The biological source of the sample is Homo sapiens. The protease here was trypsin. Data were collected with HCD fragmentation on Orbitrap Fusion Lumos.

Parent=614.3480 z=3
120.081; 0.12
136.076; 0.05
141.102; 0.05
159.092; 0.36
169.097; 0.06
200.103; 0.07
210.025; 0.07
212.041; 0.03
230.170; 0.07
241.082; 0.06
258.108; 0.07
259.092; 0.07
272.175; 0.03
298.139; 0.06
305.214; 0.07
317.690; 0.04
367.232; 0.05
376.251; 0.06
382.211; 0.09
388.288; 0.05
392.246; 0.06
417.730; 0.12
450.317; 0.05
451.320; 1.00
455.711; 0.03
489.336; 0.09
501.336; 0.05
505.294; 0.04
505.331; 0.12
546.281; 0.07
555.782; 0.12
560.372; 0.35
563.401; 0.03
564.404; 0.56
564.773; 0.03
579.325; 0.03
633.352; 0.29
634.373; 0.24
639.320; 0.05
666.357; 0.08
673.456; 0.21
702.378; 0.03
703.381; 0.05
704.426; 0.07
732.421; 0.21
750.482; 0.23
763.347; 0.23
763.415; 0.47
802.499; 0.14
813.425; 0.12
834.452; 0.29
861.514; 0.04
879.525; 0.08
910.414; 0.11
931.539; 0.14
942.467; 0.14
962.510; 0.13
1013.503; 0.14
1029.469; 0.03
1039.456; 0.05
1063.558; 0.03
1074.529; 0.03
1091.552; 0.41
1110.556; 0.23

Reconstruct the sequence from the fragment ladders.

The 3+ precursor at m/z 614.3480 corresponds to a neutral mass of 1840.022 Da.

y series, read from the C-terminus, starting from water plus a proton (19.018):
y1 451.320: +432.302 = K(+304.21)
y2 564.404: +113.084 = L/I
y3 750.482: +186.078 = W
y4 879.525: +129.043 = E
MH+ exceeds the last y ion by 961.50, corresponding to a gap, left open

b series from the N-terminal end, starting value H+ (1.007):
b1 392.246: +391.239 = S with the terminal +304.21
b2 505.331: +113.085 = L/I
b3 634.373: +129.042 = E
b4 763.415: +129.042 = E
b5 834.452: +71.037 = A
b6 962.510: +128.058 = Q
b7 1091.552: +129.042 = E
Taking water and the last b ion from MH+ leaves 731.47 = a gap, left open

The match is [+304.2071]-SLEEAQEWLK[+304.2071] (calculated mass 1840.023 Da). The masses do not tell L from I, so that choice is not read from the ladders.

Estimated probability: 99%
Fragment ions:
- 159.092: imm(W)
- 200.103: int AQ
- 241.082: int EE-H2O
- 258.108: int QE
- 259.092: int EE
- 305.214: whole tag
- 367.232: y3-NH3²⁺
- 392.246: b1
- 451.320: y1
- 505.331: b2
- 564.404: y2
- 634.373: b3
- 750.482: y3
- 763.415: b4
- 834.452: b5
- 861.514: y4-H2O
- 879.525: y4
- 962.510: b6
- 1063.558: a7
- 1074.529: b7-NH3
- 1091.552: b7